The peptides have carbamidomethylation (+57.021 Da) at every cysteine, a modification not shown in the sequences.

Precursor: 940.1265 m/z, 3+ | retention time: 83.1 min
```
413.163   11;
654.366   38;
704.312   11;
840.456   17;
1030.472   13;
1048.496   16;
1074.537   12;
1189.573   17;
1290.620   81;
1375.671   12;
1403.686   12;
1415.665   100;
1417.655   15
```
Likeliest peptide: TRTETDSLGSLEIPEDAYWGIHTAR
P(correct): 90%
PTMs: none
Calculated mass: 2817.3570 Da
Bond coverage: 8 of 24
Order taken from the database: T1-D6, S7-S10, L11-E12, P14-E15, A17-Y18, G20-R25
Annotation: 413.163 = internal PEDA; 654.366 = y6; 704.312 = b6; 840.456 = y7; 1030.472 = b10-H2O; 1048.496 = b10; 1074.537 = y9; 1189.573 = y10; 1290.620 = b12; 1403.686 = b13; 1415.665 = y12

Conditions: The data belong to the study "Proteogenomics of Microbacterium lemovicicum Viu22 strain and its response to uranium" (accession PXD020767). The sample material stems from Microbacterium sp. LEw-1055. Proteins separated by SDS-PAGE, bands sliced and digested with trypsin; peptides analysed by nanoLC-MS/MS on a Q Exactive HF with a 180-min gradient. Experimental condition: strain: Viu22. The peptides come from proteins digested with trypsin. The experiment used Q Exactive HF as its mass spectrometer.